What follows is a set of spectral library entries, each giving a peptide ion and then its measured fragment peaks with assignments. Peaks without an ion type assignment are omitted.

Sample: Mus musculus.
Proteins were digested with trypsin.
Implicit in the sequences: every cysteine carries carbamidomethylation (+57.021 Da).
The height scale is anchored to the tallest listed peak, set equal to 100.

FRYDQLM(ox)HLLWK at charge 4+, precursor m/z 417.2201
101.07 | 4 [immonium Q] / 110.07 | 17 [immonium H] / 112.09 | 3 [immonium R-NH3]
120.08 | 100 [immonium F] / 129.10 | 21 [y1-H2O] / 130.09 | 18 [y1-NH3]
136.08 | 45 [immonium Y] / 147.11 | 23 [y1] / 159.09 | 27 [immonium W]
251.15 | 3 [internal HL] / 279.10 | 3 [internal YD] / 285.10 | 3 [internal M(ox)H]
287.15 | 26 [b2-NH3] / 291.64 | 4 [b4++] / 304.18 | 17 [b2]
316.16 | 4 [y2-NH3] / 333.19 | 16 [y2] / 348.71 | 6 [y5++]
398.19 | 5 [internal LM(ox)H] / 422.23 | 7 [y6++] / 435.20 | 14 [internal RYD]
439.24 | 3 [a3] / 446.27 | 9 [y3] / 467.24 | 6 [b3]
478.77 | 4 [y7++] / 511.27 | 4 [internal LM(ox)HL] / 534.29 | 4 [y8-NH3++]
559.36 | 8 [y4] / 582.27 | 15 [b4] / 696.42 | 8 [y5]
710.32 | 6 [b5] / 779.46 | 2 [y6-CH4SO]
Confidence: 0.99

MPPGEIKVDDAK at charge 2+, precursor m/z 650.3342
102.06 | 11 [immonium E] / 104.05 | 51 [immonium M] / 129.10 | 76 [y1-H2O]
130.09 | 22 [y1-NH3] / 147.11 | 49 [y1] / 201.11 | 34 [a2]
218.15 | 42 [y2] / 229.10 | 15 [b2] / 284.12 | 8 [internal PGE]
333.18 | 9 [y3] / 536.29 | 33 [y10++] / 584.81 | 100 [y11++]
624.37 | 8 [internal PGEIKV] / 788.45 | 9 [y7] / 974.51 | 9 [y9]
1071.57 | 93 [y10] / 1168.61 | 10 [y11]
Confidence: 0.99

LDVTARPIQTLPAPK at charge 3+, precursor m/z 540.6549
101.07 | 5 [immonium Q] / 129.10 | 31 [y1-H2O] / 130.09 | 9 [y1-NH3]
141.10 | 4 [internal PA-CO] / 147.11 | 19 [y1] / 169.10 | 5 [internal PA]
187.14 | 4 [internal TL-CO] / 197.13 | 3 [internal TL-H2O] / 201.12 | 37 [a2]
215.14 | 5 [internal TL] / 226.15 | 17 [y2-H2O] / 229.12 | 45 [b2]
244.17 | 100 [y2] / 315.20 | 4 [y3] / 328.19 | 3 [b3]
329.19 | 4 [internal TAR] / 412.25 | 40 [y4] / 428.26 | 4 [internal VTAR]
525.34 | 4 [y5] / 596.36 | 23 [y11++] / 626.38 | 4 [y6]
644.37 | 6 [b12-H2O++] / 646.89 | 50 [y12++] / 696.42 | 44 [y13++]
745.43 | 4 [y14-NH3++] / 753.93 | 36 [y14++] / 849.49 | 3 [b8-NH3]
1067.62 | 4 [a10] / 1095.62 | 11 [b10] / 1120.69 | 8 [y10]
Confidence: 0.99

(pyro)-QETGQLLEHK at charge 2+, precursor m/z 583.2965
101.07 | 38 [immonium Q] / 110.07 | 71 [immonium H] / 129.10 | 60 [y1-H2O]
130.09 | 40 [y1-NH3] / 147.11 | 53 [y1] / 241.08 | 21 [b2]
266.16 | 33 [y2-H2O] / 284.17 | 79 [y2] / 287.13 | 49 [internal TGQ]
324.12 | 26 [b3-H2O] / 342.13 | 39 [b3] / 355.23 | 17 [internal QLL]
375.71 | 21 [y6-NH3++] / 381.14 | 29 [b4-H2O] / 395.21 | 37 [y3-H2O]
399.15 | 21 [b4] / 412.73 | 25 [y7++] / 413.21 | 57 [y3]
416.18 | 23 [internal ETGQ] / 463.26 | 32 [y8++] / 509.20 | 23 [b5-H2O]
526.30 | 95 [y4] / 527.21 | 41 [b5] / 639.38 | 100 [y5]
640.29 | 27 [b6] / 750.42 | 19 [y6-NH3] / 824.46 | 45 [y7]
Confidence: 0.99